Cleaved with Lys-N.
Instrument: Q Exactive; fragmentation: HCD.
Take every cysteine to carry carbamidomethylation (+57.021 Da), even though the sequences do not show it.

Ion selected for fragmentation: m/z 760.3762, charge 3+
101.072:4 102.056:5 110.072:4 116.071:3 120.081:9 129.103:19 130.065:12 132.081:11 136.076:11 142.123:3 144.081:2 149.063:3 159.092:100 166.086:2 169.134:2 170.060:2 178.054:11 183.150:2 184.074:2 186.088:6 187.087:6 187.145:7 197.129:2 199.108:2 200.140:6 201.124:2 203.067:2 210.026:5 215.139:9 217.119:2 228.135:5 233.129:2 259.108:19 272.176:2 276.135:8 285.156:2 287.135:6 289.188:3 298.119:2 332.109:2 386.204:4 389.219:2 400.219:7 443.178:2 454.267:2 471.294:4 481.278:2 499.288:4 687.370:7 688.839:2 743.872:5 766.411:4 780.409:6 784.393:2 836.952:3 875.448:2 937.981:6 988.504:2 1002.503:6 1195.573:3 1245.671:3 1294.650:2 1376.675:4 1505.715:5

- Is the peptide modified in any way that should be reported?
  The answer is no.

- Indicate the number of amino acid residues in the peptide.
  Its length is 19 residues.

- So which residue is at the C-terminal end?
  Alanine [A].

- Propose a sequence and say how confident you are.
  1. LTGQVPEQRHVQWISDEWA - 90%

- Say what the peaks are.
  imm Q 101.072 | imm E 102.056 | imm H 110.072 | imm W 159.092 | GQ internal 186.088 | a2 187.145 | b2-H2O 197.129 | QV-CO internal 200.140 | IS internal 201.124 | SD internal 203.067 | b2 215.139 | QV internal 228.135 | y2 276.135 | GQV internal 285.156 | TGQ internal 287.135 | SDE internal 332.109 | TGQV internal 386.204 | b4 400.219 | a5 471.294 | b5-H2O 481.278 | b5 499.288 | b12 2+ 687.370 | b13 2+ 780.409 | b14 2+ 836.952 | b16 2+ 937.981 | b17 2+ 1002.503 | b11 1245.671

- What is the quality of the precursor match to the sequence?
  Error -2.8 ppm vs. calculated m/z 760.3783.

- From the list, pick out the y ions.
  y2.

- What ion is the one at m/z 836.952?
  m/z 836.952 is labelled b14 2+, which refers to the first 14 residues (LTGQVPEQRHVQWI), charge 2+.